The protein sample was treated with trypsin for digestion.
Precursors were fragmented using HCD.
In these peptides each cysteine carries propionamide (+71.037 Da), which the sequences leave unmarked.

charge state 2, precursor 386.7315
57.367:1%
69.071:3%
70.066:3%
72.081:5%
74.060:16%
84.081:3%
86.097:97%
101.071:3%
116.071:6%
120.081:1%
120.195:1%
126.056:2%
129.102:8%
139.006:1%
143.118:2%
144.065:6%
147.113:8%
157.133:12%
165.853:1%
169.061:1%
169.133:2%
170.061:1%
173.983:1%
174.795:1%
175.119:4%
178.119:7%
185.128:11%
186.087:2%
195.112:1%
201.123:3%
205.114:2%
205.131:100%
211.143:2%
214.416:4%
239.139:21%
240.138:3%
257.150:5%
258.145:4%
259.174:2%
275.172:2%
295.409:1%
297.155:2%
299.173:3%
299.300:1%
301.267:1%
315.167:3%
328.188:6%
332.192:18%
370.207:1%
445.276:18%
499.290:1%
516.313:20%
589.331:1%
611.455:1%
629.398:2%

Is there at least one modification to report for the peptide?
Yes. To be listed: acetylation on the N-terminus.

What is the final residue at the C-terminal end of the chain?
That is lysine (K).

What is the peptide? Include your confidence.
[Acetyl]-TIAIGQK
Probability correct: 0.99

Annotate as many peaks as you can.
- 147.113: y1 +K
- 275.172: y2 +Q
- 332.192: y3 +G
- 445.276: y4 +I
- 516.313: y5 +A
- 629.398: y6 +I
- 144.065: b1 +[Acetyl]-T
- 257.150: b2 +I
- 328.188: b3 +A
- 129.102: y1-H2O
- 258.145: y2-NH3
- 315.167: y3-NH3
- 499.290: y5-NH3
- 239.139: b2-H2O
- 116.071: a1
- 157.133: int(IA-CO)
- 185.128: int(IA)
- 186.087: int(GQ)
- 299.173: int(IGQ)
- 370.207: int(AIGQ)
- 74.060: Imm-T
- 84.081: Imm-K-NH3
- 86.097: Imm-L/I
- 101.071: Imm-Q

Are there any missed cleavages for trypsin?
No.